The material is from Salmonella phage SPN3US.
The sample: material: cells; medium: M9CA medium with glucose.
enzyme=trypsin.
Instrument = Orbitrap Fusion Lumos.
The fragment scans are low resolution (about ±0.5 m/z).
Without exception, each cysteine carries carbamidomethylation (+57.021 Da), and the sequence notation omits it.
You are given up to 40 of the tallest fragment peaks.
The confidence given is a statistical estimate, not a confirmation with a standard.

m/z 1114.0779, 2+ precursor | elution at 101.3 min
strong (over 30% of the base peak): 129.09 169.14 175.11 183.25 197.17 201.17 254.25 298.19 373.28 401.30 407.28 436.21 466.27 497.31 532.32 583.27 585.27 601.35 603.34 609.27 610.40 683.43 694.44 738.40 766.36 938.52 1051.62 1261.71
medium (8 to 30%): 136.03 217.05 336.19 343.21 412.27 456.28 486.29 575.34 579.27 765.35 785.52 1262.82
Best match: SLPVGFMAYPISQAADITAFK
Chance of being right: 0.99
Monoisotopic mass: 2226.1395 Da
Precursor mass error: +0.8 ppm
Explained intensity: 38%
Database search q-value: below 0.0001
Precursor neutral mass: 2226.141 Da
Residues the ladder does not order: S1-L2, V4-F6, M7-Y9, P10-I11, S12-A14, T18-K21
Identified fragments: {"1261.71": "y12", "466.27": "y4", "129.09": "y1-H2O", "201.17": "b2", "583.27": "b6-H2O or y11^2+", "298.19": "b3", "436.21": "b5-H2O", "694.44": "y6", "938.52": "a9", "1051.62": "y10", "601.35": "b6", "579.27": "y5", "1262.82": "y12 M+1", "136.03": "immonium Y", "765.35": "y7", "785.52": "b8-H2O"}